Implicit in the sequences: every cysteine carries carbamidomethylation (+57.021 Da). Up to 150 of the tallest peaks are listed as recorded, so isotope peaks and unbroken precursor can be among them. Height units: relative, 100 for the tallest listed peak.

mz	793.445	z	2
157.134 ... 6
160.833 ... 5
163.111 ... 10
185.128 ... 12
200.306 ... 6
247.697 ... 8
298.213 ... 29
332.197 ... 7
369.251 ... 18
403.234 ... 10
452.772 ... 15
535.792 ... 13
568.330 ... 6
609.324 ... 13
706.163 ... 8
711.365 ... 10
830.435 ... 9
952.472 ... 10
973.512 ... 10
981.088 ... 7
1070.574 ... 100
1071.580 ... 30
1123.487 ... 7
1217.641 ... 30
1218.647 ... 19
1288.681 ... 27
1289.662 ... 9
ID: ALLAFPDEDVLVGVK
Reliability: highly likely
Mods: none; Monoisotopic mass: 1584.8763 Da; Matched intensity: 72%; Bond coverage: 5 of 14; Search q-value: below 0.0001; Protein's organism: Ferrimicrobium acidiphilum
Interpreted peaks: a2 (157.134), b2 (185.128), b3 (298.213), internal LAF (332.197), b4 (369.251), y10 2+ (535.792), y11 2+ (609.324), y9 (973.512), y10 (1070.574), y10 isotope (1071.580), y11 (1217.641), y11 isotope (1218.647), y12 (1288.681)

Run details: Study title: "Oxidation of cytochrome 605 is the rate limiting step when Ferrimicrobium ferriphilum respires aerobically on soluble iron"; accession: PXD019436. Sample: Ferrimicrobium acidiphilum DSM 19497. Experimental condition: strain: DSM 19497; material: cells. Proteolysis: trypsin. The mass spectrometer used was Orbitrap Fusion, with HCD as the fragmentation method.